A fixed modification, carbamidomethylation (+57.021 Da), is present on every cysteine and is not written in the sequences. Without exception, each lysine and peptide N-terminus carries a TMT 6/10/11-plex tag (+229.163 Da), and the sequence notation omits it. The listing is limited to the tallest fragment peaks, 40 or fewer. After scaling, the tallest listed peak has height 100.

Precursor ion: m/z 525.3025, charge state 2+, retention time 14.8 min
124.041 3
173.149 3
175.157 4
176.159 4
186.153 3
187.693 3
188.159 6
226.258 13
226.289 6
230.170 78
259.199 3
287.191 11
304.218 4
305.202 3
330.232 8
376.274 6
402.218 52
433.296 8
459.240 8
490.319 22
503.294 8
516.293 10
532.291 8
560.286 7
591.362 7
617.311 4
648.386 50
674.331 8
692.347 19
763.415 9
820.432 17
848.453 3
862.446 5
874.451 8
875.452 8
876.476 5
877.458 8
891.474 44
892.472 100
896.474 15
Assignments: y1 = 376.274; y2 = 433.296; y3 = 490.319; y4 = 591.362; y5 = 648.386; y6 = 763.415; b1 = 287.191; b2 = 402.218; b3 = 459.240; b4 = 560.286; b5 = 617.311; b6 = 674.331; a1 = 259.199; a4 = 532.291; parent-H2O(2+) = 516.293; tag ion = 230.170
Sequence: GDGTGGK
Conf.: 0.99
Chemical formula: C38[13C]8H78N10[15N]2O15; Precursor mass error: -1.4 ppm; Matched intensity: 49%; Protein: Peptidyl-prolyl cis-trans isomerase B (PPIB, P23284); Location: 110-116; Measured neutral mass: 1048.590 Da; Residues the ladder does not order: none

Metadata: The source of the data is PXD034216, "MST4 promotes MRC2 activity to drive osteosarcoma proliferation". The sample is from Homo sapiens. Sample details: strain: SaOS-2; material: osteosarcoma cells; tmt mix: MST4 overexpression and empty vector control, three replicates each. Proteins were cut into peptides with trypsin. For these measurements the instrument was Orbitrap Fusion and fragmentation was done by HCD.